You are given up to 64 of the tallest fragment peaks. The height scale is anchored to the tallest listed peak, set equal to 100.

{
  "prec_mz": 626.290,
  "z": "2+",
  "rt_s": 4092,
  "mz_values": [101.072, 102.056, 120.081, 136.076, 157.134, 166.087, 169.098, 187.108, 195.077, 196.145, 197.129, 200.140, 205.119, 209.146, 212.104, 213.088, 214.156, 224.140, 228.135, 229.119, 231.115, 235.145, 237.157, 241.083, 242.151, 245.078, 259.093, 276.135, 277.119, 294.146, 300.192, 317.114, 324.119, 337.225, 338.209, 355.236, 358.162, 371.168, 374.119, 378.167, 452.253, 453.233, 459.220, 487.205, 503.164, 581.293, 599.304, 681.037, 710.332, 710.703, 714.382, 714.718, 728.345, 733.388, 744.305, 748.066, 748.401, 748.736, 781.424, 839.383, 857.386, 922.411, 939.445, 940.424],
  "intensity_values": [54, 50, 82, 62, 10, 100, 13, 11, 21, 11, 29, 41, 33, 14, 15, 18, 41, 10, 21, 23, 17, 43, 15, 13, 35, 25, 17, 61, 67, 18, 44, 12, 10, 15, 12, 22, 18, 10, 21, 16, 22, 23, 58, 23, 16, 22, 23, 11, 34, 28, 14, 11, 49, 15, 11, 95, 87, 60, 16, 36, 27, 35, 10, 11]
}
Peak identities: 166.087 y1+ +F, 294.146 y2+ +Q, 242.151 b2+ +QI, 355.236 b3+ +I, 599.304 b5+ +DE, 728.345 b6+ +E, 857.386 b7+ +E, 276.135 y2-H2O+, 277.119 y2-NH3+, 378.167 y3-NH3+, 224.140 b2-H2O+, 337.225 b3-H2O+, 338.209 b3-NH3+, 452.253 b4-H2O+, 453.233 b4-NH3+, 581.293 b5-H2O+, 710.332 b6-H2O+, 839.383 b7-H2O+, 940.424 b8-H2O+, 101.072 a1+, 214.156 a2+, 358.162 internal-IDE, 374.119 internal-DEE, 487.205 internal-IDEE, 503.164 internal-DEEE, 102.056 immonium E, 120.081 immonium F
Top hit: QIIDEEETQF
Confidence: high, 99%
Mods: none | Chemical formula: C54H82N12O22 | Theoretical neutral mass: 1250.5667 Da | Matched intensity: 48% | Bond coverage: 7 of 9 | Protein match: Spondin-1 (SPON1, Q9HCB6) | Location: 115-124 | Precursor neutral mass: 1250.565 Da | Stretches of unproven order: Q1-I2, D4-E5

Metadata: The biological material was derived from Homo sapiens. Tumor homogenized in CHAPS lysis buffer; MHC class I peptides immunoprecipitated with W6/32 antibody beads, dried; nano-LC C18 56-min gradient on Q Exactive HF, data-dependent top-20 MS/MS. Measurement was carried out with no protease digestion. These spectra were measured on Q Exactive HF.